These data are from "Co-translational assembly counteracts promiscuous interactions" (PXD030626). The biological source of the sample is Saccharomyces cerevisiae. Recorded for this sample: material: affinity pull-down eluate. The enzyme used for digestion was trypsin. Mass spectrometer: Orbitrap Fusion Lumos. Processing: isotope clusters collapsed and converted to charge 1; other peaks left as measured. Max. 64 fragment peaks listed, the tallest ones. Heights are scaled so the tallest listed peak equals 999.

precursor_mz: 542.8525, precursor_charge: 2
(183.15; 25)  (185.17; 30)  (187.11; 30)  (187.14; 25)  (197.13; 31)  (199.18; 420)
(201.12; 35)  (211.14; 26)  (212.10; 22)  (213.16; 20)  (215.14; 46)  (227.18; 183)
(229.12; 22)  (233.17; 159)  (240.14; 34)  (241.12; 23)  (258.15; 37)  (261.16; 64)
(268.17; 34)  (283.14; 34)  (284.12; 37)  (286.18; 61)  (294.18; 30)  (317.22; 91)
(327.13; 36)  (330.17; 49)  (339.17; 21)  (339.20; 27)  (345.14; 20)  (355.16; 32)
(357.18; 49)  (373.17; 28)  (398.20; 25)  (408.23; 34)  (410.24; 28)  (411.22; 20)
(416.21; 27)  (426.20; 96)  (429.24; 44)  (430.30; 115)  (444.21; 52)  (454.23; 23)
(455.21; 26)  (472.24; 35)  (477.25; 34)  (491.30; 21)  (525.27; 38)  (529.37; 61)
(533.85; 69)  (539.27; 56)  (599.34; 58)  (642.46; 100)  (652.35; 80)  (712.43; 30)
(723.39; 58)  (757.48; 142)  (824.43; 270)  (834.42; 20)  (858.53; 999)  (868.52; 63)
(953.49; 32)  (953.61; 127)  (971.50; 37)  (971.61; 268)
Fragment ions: 317.22 (y3 +GIK), 430.30 (y4 +I), 529.37 (y5 +V), 642.46 (y6 +I), 757.48 (y7 +D), 858.53 (y8 +T), 971.61 (y9 +L), 227.18 (b2 +IL), 953.61 (y9-H2O), 199.18 (a2), 533.85 (p-H2O++), 185.17 (internal-IV-CO), 187.14 (internal-LT-CO), 197.13 (internal-LT-H2O), 201.12 (internal-DI-CO), 213.16 (internal-IV), 215.14 (internal-LT), 229.12 (internal-DI), 330.17 (internal-LTD), 429.24 (internal-TDIV)
Suggested sequence: ILTDIVIGIK (secure, 99%)
PTMs: none
Share of listed intensity explained: 59%
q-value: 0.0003
Protein match: Proteasome activator BLM10 (BLM10, P43583)
Protein positions: 1385-1394
Precursor neutral mass: 1083.690 Da
Order not shown by the fragments: G8-K10